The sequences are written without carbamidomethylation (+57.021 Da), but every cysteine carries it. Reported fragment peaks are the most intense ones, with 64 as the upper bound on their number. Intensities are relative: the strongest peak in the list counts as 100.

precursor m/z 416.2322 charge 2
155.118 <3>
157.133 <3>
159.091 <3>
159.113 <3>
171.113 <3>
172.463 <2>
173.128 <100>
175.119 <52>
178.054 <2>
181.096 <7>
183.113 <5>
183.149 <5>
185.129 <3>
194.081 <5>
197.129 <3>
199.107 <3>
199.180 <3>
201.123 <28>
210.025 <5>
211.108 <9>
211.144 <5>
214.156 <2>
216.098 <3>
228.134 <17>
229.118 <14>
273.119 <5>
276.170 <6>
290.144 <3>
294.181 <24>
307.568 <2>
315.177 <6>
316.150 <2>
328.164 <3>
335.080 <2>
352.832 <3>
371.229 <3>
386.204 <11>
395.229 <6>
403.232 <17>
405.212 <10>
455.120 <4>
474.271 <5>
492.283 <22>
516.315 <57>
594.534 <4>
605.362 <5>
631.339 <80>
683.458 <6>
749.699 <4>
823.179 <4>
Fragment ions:
175.119,y1 +R
290.144,y2 +D
403.232,y3 +I
516.315,y4 +L
631.339,y5 +D
201.123,b2 +IS
316.150,b3 +D
273.119,y2-NH3
386.204,y3-NH3
183.113,b2-H2O
173.128,a2
229.118,int. DL
Sequence: ISDLIDR - 45% / SLDLLDR - 10% / SLDLIDR - 10%

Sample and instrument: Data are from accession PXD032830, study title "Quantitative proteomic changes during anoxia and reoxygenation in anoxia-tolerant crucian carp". Tissue lysis, acetone precipitation, reduction and alkylation, trypsin digestion, ZipTip C18 cleanup; nano-LC on a 50 cm PepMap C18 column with a Q Exactive, data-dependent top-10 HCD, label-free quantification. The sample: organism: Carassius carassius. The protein sample was treated with trypsin for digestion. Source instrument: Q Exactive.